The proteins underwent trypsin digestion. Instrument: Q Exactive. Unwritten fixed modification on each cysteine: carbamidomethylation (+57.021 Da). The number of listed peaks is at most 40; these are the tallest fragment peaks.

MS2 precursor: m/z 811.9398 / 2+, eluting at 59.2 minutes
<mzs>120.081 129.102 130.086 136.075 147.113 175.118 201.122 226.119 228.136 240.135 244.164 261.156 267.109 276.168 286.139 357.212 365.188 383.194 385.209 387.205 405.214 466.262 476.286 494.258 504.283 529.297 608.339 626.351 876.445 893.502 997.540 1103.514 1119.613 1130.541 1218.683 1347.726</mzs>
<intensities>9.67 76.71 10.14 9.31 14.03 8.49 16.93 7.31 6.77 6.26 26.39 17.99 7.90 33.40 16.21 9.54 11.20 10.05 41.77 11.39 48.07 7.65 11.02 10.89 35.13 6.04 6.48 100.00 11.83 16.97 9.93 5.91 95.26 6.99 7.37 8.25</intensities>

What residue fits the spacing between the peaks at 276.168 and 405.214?
gap=129.046; residue=glutamate (E); residue mass=129.043

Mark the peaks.
y1 at 147.113 | y2 at 244.164 | y5 at 529.297 | y6 at 626.351 | y9 at 893.502 | y11 at 1119.613 | y12 at 1218.683 | y13 at 1347.726 | b2 at 276.168 | b3 at 405.214 | b4 at 504.283 | b9 at 997.540 | y1-H2O at 129.102 | y1-NH3 at 130.086 | y6-H2O at 608.339 | b3-H2O at 387.205 | a4 at 476.286 | internal-PST at 286.139 | internal-KEV at 357.212 | internal-VPEG at 383.194 | internal-PEGPI at 494.258 | Imm-F at 120.081

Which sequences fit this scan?
* FKEVPEGPIPPSTPK - secure, 99%

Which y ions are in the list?
y1, y2, y5, y6, y9, y11, y12 and y13.